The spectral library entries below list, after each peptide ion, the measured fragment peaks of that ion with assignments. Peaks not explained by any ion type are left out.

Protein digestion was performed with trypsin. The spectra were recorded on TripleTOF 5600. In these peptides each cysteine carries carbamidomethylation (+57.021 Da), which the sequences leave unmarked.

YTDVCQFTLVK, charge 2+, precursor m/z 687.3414
136.072|58 <a1>
147.110|27 <y1>
237.121|100 <a2>
265.115|57 <b2>
362.133|66 <b3-H2O>
380.145|49 <b3>
451.219|58 <a4>
479.224|49 <b4>
607.377|74 <y5>
878.455|29 <y7-NH3>
895.484|99 <y7>
994.549|73 <y8>
1109.550|92 <y9>
1210.614|50 <y10>
Posterior probability: 99%

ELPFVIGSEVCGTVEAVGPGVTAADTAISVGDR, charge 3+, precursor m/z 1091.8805
311.170|8 <int(VGPG)>
347.168|44 <y3>
446.234|29 <y4>
533.267|80 <y5>
586.314|13 <b5>
646.343|24 <y6>
681.399|8 <b6-H2O>
699.385|13 <y7-H2O>
699.421|15 <b6>
715.360|37 <y15++>
717.378|8 <y7>
818.429|12 <y8>
933.468|20 <y9>
954.481|19 <b9-H2O>
972.486|10 <b9>
1004.500|34 <y10>
1071.556|10 <b10>
1075.529|22 <y11>
1085.880|15 <precursor-H2O+++>
1086.230|12 <precursor-NH3+++>
1102.027|10 <y23++>
1176.590|42 <y12>
1231.616|8 <b11>
1259.570|9 <y26++>
1275.661|10 <y13>
1279.117|8 <y27-H2O++>
1288.619|9 <b12>
1389.675|9 <b13>
1429.739|39 <y15>
1470.738|17 <b14-H2O>
1486.753|100 <y16>
1567.864|10 <y17-H2O>
1585.817|16 <y17>
1656.836|10 <y18>
1688.834|26 <b16>
2098.001|29 <b21>
2741.441|27 <b28>
Posterior probability: 98%

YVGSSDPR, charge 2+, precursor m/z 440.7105
136.074|57 <Imm-Y>
158.091|5 <y1-NH3>
175.117|21 <y1>
235.145|40 <a2>
254.160|5 <y2-H2O>
255.142|15 <y2-NH3>
263.137|13 <b2>
272.171|100 <y2>
474.235|3 <y4>
591.261|2 <b6-H2O>
601.281|2 <y6-NH3>
609.253|9 <b6>
618.292|42 <y6>
717.346|12 <y7>
Posterior probability: 99%

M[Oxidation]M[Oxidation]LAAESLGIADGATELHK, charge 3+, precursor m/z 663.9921
110.072|12 <Imm-H>
143.118|18 <int(LG-CO)>
171.111|8 <int(LG)>
251.153|11 <int(LH)>
266.163|24 <y2-H2O>
284.172|32 <y2>
295.080|32 <b2>
344.161|14 <b3-CH4SO>
397.256|12 <y3>
408.164|23 <b3>
471.237|18 <y9++>
479.198|33 <b4>
550.237|16 <b5>
615.289|11 <b6-CH4SO>
627.333|11 <y5>
679.286|14 <b6>
698.393|9 <y6>
702.304|12 <b7-CH4SO>
748.304|37 <b7-H2O>
755.391|37 <y7>
766.298|20 <b7>
791.909|11 <y16++>
852.428|13 <y8-H2O>
861.387|11 <b8-H2O>
870.429|100 <y8>
918.397|14 <b9-H2O>
923.458|16 <y9-H2O>
936.415|22 <b9>
941.465|88 <y9>
1054.560|10 <y10>
1111.570|22 <y11>
1695.880|15 <y17>
Posterior probability: 99%

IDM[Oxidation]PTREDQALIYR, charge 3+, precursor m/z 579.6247
136.075|4 <Imm-Y>
175.117|7 <y1>
201.123|5 <a2>
229.118|11 <b2>
263.069|5 <int(DM[Oxidation])>
312.156|5 <b3-CH4SO>
313.189|2 <int(QAL)>
321.155|7 <y2-NH3>
338.181|13 <y2>
376.151|15 <b3>
434.241|2 <y3-NH3>
451.267|15 <y3>
503.587|5 <y12+++>
558.294|6 <precursor-CH4SO+++>
564.352|19 <y4>
599.272|9 <int(PTRED)>
635.385|17 <y5>
672.355|5 <y11-H2O++>
727.333|4 <int(PTREDQ)>
746.422|4 <y6-NH3>
763.448|19 <y6>
878.473|4 <y7>
910.435|2 <b8-CH4SO>
974.417|4 <b8>
1102.471|4 <b9>
1163.616|3 <y9>
1173.518|4 <b10>
1264.663|4 <y10>
1344.692|9 <y11-NH3>
1361.717|100 <y11>
1444.749|23 <y12-CH4SO>
1490.753|2 <y12-H2O>
1508.754|30 <y12>
1559.781|27 <y13-CH4SO>
1605.756|3 <y13-H2O>
1623.776|47 <y13>
Posterior probability: 99%